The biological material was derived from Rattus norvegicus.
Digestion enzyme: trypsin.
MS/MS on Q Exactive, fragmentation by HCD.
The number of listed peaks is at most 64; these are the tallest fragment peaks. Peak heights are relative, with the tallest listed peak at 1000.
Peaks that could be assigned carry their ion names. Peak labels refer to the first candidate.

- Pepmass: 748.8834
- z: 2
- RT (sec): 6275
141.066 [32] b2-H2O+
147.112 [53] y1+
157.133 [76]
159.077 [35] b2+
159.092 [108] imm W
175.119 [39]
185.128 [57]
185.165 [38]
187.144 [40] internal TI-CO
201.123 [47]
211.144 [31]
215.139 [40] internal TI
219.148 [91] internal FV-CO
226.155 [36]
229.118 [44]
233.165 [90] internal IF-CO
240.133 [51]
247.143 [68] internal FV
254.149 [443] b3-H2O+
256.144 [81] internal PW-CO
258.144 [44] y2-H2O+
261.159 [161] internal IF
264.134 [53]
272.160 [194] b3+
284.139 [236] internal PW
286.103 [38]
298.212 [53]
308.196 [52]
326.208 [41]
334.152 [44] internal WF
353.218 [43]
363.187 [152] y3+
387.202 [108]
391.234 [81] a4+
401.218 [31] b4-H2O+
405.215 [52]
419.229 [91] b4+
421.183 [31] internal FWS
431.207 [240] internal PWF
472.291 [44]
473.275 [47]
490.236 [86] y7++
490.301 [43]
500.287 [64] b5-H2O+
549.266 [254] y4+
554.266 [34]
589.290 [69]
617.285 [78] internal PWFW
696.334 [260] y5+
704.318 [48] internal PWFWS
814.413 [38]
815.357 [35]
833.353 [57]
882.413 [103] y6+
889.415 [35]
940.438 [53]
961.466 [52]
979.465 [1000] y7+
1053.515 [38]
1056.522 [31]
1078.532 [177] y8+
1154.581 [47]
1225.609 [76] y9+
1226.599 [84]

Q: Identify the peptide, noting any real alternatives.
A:
1. GTIFVPWFWSEK: near certain

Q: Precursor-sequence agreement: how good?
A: Error +1.5 ppm vs. calculated m/z 748.8823.